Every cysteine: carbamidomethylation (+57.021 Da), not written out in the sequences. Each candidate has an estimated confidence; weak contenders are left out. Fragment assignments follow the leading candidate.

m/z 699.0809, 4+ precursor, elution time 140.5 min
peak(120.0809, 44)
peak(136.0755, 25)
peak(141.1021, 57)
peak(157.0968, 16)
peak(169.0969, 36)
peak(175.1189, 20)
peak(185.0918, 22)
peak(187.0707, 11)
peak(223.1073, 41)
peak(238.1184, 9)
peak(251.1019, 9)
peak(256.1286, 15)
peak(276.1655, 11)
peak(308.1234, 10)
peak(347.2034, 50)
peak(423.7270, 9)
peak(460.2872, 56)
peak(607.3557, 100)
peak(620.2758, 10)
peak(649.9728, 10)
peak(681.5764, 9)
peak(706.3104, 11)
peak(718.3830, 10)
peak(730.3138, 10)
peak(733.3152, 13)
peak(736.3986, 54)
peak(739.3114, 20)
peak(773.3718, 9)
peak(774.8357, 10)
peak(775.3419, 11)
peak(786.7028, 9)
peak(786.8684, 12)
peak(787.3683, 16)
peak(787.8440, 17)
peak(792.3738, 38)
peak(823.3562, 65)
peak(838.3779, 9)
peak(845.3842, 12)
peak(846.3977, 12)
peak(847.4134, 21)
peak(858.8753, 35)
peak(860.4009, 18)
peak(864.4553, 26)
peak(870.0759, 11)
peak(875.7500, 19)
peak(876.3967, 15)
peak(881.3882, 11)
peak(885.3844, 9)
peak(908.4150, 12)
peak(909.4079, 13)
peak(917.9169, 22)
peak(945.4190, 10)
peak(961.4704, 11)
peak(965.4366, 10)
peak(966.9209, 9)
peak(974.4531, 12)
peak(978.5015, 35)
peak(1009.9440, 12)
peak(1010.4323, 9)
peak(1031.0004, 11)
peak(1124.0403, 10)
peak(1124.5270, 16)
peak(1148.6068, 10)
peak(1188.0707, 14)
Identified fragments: 175.1189 y1 +R; 276.1655 y2 +T; 347.2034 y3 +A; 460.2872 y4 +L; 607.3557 y5 +F; 736.3986 y6 +E; 864.4553 y7 +Q; 978.5015 y8 +N; 1148.6068 y10 +AV; 786.8684 y14++; 860.4009 y15++ +F; 917.9169 y16++ +D; 974.4531 y17++ +L; 1031.0004 y18++ +L; 1124.0403 y20++ +GE; 1188.0707 y22++ +GA; 169.0969 b2 +AP; 256.1286 b3 +S; 733.3152 b8; 846.3977 b9 +L; 718.3830 y6-H2O; 423.7270 y7-H2O++; 961.4704 y8-NH3; 909.4079 y16-NH3++; 238.1184 b3-H2O; 141.1021 a2; 157.0968 internal PS-CO; 185.0918 internal PS; 187.0707 internal GE; 223.1073 internal SY-CO; 251.1019 internal SY; 308.1234 internal SYG; 120.0809 immonium F; 136.0755 immonium Y; 787.3683 y14++ isotope
Potential peptides:
- APSYGAGELLDFSLADAVNQEFLATR with a calcium ion in place of two protons (+37.947 Da) (unlocalised) (90%)
Precursor neutral mass: 2792.294 Da

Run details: Source species: Mus musculus. Recorded for this sample: genotype: wild type; material: bladder; extract: integral membrane fraction (carbonate-extracted); time: adult. The digest was prepared with trypsin.